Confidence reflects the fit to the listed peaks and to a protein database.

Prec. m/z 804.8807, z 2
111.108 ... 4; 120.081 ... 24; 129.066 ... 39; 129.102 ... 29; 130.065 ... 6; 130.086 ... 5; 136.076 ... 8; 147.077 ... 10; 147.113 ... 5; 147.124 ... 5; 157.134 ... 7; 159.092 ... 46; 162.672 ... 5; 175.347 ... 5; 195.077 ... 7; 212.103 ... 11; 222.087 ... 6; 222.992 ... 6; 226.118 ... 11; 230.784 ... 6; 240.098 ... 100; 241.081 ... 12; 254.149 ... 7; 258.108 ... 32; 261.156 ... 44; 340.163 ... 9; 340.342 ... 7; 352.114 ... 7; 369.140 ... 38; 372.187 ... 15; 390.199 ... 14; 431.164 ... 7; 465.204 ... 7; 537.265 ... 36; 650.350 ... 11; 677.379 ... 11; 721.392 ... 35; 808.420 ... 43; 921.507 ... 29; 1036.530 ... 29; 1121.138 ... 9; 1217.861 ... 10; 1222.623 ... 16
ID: EQEWDLSALFENK
Match probability: 0.99
Mods: none
Precursor mass error: +0.1 ppm
Intensity explained: 73%
Bond coverage: 11 of 12
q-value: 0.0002
Observed mass: 1607.747 Da
Order not shown by the fragments: E1-Q2
Matched peaks: [(120.081, "imm(F)"), (129.102, "y1-H2O"), (130.086, "y1-NH3"), (147.113, "y1"), (159.092, "imm(W)"), (240.098, "b2-H2O"), (241.081, "b2-NH3"), (258.108, "b2"), (261.156, "y2"), (369.140, "b3-H2O"), (372.187, "y3-H2O"), (390.199, "y3"), (537.265, "y4"), (650.350, "y5"), (721.392, "y6"), (808.420, "y7"), (921.507, "y8"), (1036.530, "y9"), (1222.623, "y10")]

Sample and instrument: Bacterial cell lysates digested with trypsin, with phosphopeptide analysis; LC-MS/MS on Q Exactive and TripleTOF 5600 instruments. Sample conditions: organism: Helicobacter pylori. Digestion of the proteins employed trypsin.